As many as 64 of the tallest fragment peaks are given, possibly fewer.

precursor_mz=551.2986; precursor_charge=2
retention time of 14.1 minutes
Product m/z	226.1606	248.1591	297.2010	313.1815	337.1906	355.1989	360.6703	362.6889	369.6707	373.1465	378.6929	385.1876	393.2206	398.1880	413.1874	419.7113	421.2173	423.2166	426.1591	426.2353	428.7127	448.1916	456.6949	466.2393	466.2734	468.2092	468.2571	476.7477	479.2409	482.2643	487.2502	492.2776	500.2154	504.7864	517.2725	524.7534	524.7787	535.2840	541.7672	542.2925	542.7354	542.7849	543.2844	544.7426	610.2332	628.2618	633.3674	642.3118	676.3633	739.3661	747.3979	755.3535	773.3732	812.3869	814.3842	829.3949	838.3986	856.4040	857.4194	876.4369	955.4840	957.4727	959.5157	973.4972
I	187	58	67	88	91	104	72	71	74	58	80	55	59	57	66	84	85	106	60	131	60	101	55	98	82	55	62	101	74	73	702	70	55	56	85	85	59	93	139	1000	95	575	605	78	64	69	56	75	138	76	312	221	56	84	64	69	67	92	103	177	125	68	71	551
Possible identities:
  KPEATNNTVK: 99%
Mods: none | Precursor mass error: +0.1 ppm | Intensity explained: 57% | Backbone bonds with an ion: 6 of 9 | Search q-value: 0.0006 | Stretches of unproven order: T5-T8
Explained peaks: b3-H2O (337.1906), b3 (355.1989), b7-NH3^2+ (369.6707), b8-H2O^2+ (419.7113), b4 (426.2353), b8^2+ (428.7127), y9^2+ (487.2502), parent-H2O^2+ (542.2925), parent-NH3^2+ (542.7849), parent-NH3^2+ 13C (543.2844), y6 (676.3633), y7 (747.3979), b8-H2O (838.3986), b8 (856.4040), y8 (876.4369), b9 (955.4840), y9 (973.4972)

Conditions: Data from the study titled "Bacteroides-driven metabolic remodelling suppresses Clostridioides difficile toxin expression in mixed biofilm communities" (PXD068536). Biological source: Phocaeicola dorei CL02T00C15. Recorded for this sample: strain: CL02T00C15; medium: SAB+ broth. The proteins had been digested by trypsin. Measured on timsTOF Pro.